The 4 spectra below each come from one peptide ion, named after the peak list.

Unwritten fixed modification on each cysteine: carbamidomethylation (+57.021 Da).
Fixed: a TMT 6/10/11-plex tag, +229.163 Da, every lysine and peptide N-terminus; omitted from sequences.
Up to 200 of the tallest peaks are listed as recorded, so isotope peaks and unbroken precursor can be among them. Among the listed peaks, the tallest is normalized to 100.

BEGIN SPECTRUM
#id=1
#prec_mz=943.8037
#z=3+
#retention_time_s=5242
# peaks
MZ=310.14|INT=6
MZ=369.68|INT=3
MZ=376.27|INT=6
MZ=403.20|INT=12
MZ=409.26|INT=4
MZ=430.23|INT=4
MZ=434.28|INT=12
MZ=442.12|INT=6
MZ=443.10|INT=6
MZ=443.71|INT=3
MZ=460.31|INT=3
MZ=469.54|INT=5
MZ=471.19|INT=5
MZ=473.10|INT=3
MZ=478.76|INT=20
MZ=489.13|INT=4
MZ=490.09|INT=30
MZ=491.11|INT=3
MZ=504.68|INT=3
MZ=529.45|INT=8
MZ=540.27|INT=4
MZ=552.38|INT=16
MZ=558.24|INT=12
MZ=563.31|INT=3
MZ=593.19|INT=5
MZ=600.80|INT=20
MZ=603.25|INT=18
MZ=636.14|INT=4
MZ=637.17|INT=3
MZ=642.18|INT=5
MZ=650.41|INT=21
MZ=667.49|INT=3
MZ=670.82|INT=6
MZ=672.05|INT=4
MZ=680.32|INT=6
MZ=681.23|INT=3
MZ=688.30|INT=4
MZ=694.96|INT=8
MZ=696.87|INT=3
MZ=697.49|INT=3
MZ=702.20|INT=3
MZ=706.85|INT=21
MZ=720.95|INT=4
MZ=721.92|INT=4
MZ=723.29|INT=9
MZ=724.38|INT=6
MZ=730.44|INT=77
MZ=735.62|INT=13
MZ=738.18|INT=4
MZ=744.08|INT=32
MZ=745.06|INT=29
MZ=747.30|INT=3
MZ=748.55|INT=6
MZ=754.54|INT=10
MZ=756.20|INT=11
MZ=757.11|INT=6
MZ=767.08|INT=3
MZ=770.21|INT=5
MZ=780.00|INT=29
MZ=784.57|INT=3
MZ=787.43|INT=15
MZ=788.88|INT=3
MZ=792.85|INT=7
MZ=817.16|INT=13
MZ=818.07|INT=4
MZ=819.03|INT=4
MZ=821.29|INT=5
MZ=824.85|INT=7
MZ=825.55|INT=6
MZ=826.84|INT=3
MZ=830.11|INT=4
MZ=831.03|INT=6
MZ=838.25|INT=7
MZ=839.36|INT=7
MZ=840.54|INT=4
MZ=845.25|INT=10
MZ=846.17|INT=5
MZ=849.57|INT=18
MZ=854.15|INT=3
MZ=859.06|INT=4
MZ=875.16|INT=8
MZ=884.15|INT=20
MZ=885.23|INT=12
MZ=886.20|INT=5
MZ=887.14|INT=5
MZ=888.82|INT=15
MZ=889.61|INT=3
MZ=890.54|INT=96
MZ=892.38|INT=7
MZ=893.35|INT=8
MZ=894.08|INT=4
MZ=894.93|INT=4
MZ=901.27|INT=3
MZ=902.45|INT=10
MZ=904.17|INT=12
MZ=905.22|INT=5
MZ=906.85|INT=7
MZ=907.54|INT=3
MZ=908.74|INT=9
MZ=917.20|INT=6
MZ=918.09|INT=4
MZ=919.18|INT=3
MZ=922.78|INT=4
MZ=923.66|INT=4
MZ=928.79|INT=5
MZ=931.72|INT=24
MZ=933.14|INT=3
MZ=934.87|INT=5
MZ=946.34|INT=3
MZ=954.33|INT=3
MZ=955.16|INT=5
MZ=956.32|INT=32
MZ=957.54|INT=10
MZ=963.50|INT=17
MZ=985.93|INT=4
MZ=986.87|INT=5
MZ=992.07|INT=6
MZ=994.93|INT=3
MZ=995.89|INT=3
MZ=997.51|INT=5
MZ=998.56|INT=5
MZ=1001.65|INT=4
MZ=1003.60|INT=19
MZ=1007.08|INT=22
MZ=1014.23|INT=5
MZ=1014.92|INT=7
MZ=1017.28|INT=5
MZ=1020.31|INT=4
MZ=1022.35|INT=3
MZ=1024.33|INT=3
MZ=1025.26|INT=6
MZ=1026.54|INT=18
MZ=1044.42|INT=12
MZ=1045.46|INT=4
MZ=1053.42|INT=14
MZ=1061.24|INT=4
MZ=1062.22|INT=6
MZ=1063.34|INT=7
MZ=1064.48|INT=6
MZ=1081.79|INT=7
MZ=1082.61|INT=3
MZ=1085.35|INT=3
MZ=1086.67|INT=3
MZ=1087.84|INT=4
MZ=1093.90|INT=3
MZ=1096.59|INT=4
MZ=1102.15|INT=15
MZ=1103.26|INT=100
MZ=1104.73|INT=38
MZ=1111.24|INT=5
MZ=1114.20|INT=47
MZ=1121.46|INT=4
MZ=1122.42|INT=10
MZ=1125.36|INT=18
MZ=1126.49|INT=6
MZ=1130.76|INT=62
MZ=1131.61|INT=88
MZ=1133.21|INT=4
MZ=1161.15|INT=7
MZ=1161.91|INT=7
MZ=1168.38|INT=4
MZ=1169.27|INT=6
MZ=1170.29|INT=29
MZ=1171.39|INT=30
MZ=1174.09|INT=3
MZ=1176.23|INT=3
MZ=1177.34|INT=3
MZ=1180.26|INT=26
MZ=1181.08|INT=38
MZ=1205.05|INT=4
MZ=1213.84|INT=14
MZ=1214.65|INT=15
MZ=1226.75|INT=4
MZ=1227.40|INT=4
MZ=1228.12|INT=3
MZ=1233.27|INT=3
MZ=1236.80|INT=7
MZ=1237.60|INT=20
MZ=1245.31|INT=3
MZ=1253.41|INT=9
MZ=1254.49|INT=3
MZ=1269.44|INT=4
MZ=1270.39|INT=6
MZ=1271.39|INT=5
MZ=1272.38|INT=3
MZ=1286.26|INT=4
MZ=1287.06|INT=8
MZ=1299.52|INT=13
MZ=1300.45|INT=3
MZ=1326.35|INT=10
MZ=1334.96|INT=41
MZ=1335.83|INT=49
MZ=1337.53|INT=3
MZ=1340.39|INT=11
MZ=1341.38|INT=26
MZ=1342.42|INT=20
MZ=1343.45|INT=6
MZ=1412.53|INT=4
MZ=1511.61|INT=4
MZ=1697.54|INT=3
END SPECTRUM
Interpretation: TVYSSSTAVQSDEIDLSDVLSGNGR (confidence 0.90)
Molecular formula: C115[13C]4H194N31[15N]O47 | Monoisotopic mass: 2828.3879 Da | Mass error: +0.5 ppm | Protein match: Dual E2 ubiquitin-conjugating enzyme/E3 ubiquitin-protein ligase BIRC6 (Birc6, O88738) | Protein's organism: Mus musculus | Stretches of unproven order: T1-V2, Y3-S4, S5-A8, V9-I14, D15-L16, D18-V19, G22-N23, G24-R25
What each peak is:
| m/z | ion |
|---|---|
| 1114.20 | b19++ |
| 490.09 | y5 |
| 780.00 | y15-H2O++ |
| 1007.08 | b17++ |
| 849.57 | b14++ |
| 1026.54 | b8 |
| 603.25 | y6 |
| 963.50 | b16++ |
| 1299.52 | b23++ |
| 403.20 | y4 |
| 902.45 | y17++ |
| 680.32 | b4 |
| 430.23 | b2 |
| 681.23 | b4 isotope |
| 491.11 | y5 isotope |

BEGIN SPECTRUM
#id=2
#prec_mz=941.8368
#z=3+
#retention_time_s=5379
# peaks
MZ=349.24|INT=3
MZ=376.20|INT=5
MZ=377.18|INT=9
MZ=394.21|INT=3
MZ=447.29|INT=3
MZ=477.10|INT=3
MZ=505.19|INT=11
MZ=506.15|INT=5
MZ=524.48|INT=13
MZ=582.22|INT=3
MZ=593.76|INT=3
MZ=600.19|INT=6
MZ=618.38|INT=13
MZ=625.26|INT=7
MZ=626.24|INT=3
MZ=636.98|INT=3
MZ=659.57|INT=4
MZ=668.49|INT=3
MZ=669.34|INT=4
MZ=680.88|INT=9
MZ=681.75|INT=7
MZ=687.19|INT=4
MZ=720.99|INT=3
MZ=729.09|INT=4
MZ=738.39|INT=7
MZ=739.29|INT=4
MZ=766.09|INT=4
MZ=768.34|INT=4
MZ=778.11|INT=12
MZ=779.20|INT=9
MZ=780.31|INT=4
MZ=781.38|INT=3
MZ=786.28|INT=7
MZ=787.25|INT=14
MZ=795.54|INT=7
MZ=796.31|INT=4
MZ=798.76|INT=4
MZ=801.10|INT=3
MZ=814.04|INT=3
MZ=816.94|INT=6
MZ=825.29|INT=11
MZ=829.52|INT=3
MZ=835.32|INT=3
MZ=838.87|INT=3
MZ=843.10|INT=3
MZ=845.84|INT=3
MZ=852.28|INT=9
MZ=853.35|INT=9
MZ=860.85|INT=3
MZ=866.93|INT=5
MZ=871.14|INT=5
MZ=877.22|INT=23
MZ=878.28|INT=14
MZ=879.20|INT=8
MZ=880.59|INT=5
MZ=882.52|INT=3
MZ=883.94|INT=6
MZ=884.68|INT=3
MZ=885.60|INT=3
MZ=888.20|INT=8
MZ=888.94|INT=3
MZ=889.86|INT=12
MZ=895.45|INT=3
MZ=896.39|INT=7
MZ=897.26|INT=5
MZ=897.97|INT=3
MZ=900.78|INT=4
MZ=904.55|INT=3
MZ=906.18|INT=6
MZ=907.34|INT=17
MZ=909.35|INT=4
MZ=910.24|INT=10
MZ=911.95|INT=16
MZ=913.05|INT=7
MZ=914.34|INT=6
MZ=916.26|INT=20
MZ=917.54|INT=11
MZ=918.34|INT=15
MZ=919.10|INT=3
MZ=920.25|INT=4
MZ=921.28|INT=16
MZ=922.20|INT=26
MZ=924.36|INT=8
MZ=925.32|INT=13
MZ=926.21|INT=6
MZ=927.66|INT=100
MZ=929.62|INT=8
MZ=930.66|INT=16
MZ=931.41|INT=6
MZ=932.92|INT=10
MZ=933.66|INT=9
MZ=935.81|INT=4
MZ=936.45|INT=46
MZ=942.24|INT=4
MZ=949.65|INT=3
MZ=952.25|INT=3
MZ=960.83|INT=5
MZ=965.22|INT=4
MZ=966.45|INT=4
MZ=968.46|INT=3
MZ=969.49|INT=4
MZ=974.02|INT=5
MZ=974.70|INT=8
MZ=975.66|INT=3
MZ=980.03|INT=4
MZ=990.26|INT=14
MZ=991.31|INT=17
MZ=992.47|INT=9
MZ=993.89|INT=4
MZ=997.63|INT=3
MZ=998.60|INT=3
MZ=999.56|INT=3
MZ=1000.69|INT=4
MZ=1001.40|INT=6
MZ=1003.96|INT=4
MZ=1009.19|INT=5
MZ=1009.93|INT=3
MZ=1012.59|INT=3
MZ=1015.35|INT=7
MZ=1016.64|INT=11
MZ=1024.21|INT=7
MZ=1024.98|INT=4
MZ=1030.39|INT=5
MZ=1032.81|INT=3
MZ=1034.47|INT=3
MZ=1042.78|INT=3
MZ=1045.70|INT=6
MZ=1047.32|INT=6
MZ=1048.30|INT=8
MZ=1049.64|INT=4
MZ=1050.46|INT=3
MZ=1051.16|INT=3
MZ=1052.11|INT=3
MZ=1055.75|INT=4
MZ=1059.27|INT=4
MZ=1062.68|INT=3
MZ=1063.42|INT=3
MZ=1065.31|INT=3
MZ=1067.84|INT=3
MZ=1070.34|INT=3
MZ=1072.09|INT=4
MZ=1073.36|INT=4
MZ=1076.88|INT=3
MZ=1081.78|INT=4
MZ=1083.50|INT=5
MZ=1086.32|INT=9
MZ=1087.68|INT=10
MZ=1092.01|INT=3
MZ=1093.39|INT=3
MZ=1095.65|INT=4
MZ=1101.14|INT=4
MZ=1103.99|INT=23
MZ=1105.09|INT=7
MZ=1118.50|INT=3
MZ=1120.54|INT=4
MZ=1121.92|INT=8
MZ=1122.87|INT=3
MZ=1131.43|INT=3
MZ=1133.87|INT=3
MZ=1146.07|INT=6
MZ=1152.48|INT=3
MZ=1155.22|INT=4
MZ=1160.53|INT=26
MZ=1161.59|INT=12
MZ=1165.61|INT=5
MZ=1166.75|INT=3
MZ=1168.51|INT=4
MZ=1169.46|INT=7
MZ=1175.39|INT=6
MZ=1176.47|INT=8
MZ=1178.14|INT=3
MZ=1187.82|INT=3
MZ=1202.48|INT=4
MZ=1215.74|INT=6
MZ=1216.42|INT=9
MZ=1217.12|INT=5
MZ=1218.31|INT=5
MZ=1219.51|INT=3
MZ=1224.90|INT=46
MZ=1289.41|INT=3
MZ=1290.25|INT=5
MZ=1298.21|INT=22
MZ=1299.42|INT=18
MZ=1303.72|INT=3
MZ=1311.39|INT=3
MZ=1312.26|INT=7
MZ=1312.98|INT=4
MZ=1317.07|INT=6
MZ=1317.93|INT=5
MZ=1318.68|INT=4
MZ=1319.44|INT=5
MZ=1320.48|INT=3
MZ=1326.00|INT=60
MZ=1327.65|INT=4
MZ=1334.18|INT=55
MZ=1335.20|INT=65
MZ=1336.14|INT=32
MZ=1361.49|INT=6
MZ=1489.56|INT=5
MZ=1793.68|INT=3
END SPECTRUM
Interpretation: FQLCVLGQNAQTMAYNITPLRR (confidence 0.90)
Molecular formula: C121[13C]4H204N35[15N]O34S2 | Monoisotopic mass: 2822.4887 Da | Mass error: -0.0 ppm | Protein match: Cold shock domain-containing protein E1 (Csde1, Q91W50) | Protein's organism: Mus musculus | Stretches of unproven order: C4-L6, G7-Q8, N9-A10, Q11-R22
What each peak is:
| m/z | ion |
|---|---|
| 1160.53 | y20++ |
| 1103.99 | y19++ |
| 618.38 | b3 |
| 524.48 | b7++ or y4-NH3 |
| 825.29 | y14++ |
| 917.54 | y16++ |
| 505.19 | b2 |
| 680.88 | b10++ |
| 377.18 | b1 |

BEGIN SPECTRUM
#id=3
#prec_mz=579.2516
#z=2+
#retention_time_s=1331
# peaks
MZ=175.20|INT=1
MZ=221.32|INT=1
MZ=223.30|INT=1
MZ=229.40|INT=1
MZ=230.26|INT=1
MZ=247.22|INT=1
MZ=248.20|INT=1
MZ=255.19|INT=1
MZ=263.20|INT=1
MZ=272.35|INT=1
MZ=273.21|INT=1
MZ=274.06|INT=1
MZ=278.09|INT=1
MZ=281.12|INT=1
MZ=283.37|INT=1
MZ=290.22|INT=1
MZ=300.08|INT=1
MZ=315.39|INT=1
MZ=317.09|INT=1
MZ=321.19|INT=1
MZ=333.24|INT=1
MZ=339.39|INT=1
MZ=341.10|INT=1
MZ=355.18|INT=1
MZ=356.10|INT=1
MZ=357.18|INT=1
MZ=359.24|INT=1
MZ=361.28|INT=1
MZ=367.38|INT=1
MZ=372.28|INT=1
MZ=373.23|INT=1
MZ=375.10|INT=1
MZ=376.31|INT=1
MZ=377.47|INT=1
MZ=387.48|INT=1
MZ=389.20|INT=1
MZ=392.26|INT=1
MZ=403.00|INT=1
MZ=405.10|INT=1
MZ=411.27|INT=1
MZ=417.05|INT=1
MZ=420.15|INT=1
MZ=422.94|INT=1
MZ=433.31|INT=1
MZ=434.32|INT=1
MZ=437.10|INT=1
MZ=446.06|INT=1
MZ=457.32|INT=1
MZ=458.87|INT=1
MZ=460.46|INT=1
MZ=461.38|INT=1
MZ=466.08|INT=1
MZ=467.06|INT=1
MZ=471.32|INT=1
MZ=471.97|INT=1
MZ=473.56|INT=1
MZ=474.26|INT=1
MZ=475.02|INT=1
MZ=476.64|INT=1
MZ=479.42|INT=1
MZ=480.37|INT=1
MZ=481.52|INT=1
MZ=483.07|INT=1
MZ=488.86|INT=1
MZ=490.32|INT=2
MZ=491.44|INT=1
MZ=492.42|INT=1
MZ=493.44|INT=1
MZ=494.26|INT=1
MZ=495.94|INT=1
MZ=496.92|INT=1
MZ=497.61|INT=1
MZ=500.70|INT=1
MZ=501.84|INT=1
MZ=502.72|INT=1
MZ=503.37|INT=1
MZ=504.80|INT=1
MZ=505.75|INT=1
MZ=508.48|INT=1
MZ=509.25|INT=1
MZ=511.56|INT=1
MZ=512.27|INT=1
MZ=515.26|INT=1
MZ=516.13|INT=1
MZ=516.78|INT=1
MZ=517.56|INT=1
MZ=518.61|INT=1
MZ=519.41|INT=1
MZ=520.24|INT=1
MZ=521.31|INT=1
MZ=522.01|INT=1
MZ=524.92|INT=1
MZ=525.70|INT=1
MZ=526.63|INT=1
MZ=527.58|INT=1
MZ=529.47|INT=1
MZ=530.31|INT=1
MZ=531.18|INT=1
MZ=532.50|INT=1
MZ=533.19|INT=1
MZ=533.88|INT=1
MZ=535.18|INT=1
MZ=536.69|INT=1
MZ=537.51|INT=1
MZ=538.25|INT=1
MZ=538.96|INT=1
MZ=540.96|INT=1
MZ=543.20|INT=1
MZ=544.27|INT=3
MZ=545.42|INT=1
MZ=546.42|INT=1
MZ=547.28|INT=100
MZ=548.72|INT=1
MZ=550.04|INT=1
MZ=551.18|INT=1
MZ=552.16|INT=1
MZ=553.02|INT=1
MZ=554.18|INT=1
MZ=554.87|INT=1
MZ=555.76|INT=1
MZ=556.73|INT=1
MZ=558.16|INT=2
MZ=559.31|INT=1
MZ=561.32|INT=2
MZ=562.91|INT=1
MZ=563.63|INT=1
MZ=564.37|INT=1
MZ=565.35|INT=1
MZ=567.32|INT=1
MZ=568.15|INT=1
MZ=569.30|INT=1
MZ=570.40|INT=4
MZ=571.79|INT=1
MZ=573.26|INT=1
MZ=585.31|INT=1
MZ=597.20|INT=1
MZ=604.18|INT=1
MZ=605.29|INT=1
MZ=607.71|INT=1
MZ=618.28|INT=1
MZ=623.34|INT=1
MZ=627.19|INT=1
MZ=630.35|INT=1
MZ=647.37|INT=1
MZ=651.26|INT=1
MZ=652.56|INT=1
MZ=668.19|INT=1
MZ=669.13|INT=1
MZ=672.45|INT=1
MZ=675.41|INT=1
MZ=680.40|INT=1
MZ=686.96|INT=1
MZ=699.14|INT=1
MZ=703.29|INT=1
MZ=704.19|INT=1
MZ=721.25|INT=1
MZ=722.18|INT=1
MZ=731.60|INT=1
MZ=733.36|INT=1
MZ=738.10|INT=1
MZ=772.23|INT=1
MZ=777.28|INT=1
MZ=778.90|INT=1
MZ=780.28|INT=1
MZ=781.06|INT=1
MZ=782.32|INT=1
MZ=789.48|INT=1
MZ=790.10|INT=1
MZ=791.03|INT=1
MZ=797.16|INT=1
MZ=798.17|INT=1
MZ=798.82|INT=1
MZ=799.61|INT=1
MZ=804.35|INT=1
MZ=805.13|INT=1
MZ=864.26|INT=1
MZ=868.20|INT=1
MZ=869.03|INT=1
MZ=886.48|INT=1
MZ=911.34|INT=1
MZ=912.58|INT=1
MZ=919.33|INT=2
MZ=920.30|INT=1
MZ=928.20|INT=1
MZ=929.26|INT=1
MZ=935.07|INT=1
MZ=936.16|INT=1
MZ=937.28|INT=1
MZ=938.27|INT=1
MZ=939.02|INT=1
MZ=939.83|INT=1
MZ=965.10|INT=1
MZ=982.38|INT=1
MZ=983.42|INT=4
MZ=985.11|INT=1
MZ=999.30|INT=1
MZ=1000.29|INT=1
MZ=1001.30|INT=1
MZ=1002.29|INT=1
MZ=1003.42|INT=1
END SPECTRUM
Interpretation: MEACM[+15.9949]DR (confidence 0.90)
Molecular formula: C41[13C]4H77N12[15N]O16S3 | Monoisotopic mass: 1156.4878 Da | Mass error: +0.7 ppm | Protein match: Guanine nucleotide-binding protein G(I)/G(S)/G(O) subunit gamma-4 (Gng4, P50153) | Protein's organism: Mus musculus | Stretches of unproven order: M1-E2, C4-D6
What each peak is:
| m/z | ion |
|---|---|
| 570.40 | precursor-H2O++ |
| 983.42 | b6 |
| 544.27 | b3-NH3 |
| 561.32 | b3 |
| 490.32 | b2 |
| 491.44 | b2 isotope |
| 545.42 | b3-NH3 isotope |

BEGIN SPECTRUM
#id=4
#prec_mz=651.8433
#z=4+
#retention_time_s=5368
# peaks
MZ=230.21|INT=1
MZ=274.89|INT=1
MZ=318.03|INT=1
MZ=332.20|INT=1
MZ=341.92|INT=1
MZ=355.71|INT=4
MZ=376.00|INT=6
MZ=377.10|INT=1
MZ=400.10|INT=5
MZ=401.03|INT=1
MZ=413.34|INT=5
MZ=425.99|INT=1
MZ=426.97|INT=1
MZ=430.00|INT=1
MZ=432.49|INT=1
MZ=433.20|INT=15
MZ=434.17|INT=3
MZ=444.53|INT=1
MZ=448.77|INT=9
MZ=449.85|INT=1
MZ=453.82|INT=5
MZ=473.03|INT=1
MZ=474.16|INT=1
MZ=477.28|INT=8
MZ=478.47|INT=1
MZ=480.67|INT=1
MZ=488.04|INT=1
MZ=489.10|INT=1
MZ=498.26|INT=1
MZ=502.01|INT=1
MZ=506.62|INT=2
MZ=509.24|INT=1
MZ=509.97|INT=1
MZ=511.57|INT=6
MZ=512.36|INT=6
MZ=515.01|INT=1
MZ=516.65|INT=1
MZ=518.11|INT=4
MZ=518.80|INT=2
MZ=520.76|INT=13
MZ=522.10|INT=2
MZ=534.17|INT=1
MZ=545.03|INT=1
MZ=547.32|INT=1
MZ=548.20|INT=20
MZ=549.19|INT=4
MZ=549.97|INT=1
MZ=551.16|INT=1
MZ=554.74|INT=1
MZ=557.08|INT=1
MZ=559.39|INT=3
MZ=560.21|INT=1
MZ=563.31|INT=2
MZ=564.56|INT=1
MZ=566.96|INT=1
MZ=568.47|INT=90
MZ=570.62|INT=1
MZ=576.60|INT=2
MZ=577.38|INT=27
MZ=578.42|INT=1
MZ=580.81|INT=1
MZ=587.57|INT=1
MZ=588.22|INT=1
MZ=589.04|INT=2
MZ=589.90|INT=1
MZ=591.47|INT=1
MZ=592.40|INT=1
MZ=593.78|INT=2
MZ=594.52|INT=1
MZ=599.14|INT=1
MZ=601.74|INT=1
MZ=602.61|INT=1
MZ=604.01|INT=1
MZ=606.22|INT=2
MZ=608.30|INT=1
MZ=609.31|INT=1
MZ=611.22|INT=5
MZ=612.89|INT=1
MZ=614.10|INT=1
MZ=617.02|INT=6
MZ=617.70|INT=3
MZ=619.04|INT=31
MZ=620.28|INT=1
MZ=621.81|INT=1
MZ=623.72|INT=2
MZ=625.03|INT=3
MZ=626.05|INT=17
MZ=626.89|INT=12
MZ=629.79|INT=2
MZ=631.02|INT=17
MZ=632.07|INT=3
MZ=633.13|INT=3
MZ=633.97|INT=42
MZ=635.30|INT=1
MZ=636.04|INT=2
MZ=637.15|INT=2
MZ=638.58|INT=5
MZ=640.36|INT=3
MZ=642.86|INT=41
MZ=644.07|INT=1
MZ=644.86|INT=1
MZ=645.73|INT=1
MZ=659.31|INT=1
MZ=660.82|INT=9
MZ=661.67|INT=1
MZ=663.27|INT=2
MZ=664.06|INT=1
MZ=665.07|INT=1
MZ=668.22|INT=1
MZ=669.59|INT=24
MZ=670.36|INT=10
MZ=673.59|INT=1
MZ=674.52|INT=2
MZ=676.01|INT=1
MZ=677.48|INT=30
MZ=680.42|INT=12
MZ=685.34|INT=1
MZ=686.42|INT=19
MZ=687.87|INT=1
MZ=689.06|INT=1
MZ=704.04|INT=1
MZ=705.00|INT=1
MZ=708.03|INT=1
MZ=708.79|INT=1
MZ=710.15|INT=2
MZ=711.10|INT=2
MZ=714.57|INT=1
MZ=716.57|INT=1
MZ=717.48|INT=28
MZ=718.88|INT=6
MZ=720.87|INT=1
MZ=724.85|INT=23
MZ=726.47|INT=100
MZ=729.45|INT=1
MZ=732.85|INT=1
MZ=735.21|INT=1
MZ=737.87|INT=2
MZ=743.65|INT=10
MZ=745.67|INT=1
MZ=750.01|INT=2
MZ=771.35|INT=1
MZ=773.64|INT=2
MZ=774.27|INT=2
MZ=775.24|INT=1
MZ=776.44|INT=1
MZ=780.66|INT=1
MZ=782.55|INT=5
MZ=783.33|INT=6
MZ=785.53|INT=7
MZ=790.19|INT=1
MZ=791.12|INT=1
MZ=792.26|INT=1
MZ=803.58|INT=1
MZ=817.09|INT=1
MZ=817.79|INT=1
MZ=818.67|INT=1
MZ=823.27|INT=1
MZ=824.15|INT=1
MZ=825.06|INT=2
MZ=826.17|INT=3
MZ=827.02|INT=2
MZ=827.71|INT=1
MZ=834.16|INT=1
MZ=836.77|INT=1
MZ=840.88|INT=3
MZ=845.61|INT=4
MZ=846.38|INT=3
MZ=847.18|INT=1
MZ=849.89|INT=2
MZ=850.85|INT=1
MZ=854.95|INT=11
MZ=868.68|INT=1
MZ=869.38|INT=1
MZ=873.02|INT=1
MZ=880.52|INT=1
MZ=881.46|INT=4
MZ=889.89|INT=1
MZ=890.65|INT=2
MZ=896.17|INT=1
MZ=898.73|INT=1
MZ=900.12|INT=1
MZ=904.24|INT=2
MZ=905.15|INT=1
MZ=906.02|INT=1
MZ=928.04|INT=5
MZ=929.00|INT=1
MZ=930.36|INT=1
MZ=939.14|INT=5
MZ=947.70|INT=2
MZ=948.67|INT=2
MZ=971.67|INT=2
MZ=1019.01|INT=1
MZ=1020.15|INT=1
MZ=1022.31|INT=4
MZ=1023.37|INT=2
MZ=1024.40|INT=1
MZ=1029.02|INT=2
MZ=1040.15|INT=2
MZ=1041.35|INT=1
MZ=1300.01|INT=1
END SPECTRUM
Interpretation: AVPNVDAGSIISDTERSDDGK (confidence 0.99)
Molecular formula: C103[13C]8H184N28[15N]2O41 | Monoisotopic mass: 2603.3444 Da | Mass error: -0.1 ppm | Protein match: Neurobeachin (Nbea, Q9EPN1) | Protein's organism: Mus musculus | Stretches of unproven order: A1-V2, P3-N4, V5-A7, D13-T14, G20-K21
What each peak is:
| m/z | ion |
|---|---|
| 726.47 | y11++ |
| 568.47 | b10-H2O++ |
| 633.97 | b11++ |
| 677.48 | b12++ |
| 717.48 | y11-H2O++ |
| 577.38 | b10++ |
| 669.59 | y10++ |
| 548.20 | y3 |
| 433.20 | y2 |
| 520.76 | b9++ |
| 854.95 | y14++ |
| 660.82 | y10-H2O++ |
| 448.77 | b7++ |
| 477.28 | b8++ |
| 785.53 | b14++ |
| 400.10 | b2 |
| 928.04 | b16++ |
| 453.82 | y6++ |
| 611.22 | b4 |
| 549.19 | y3 isotope |
| 434.17 | y2 isotope |
| 625.03 | b11-H2O++ |
| 1029.02 | b18++ |
| 971.67 | b17++ |
| 663.27 | y4 |
| 401.03 | b2 isotope |

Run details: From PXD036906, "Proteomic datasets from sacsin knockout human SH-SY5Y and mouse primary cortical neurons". In terms of species, the sample is from Mus musculus. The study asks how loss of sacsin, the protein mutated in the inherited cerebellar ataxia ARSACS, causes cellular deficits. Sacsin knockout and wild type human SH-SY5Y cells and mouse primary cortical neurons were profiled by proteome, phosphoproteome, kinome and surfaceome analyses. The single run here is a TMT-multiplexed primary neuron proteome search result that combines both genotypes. Proteolytic enzyme: trypsin. Fragmentation was carried out by CID. Fragment tolerance: 0.5 m/z.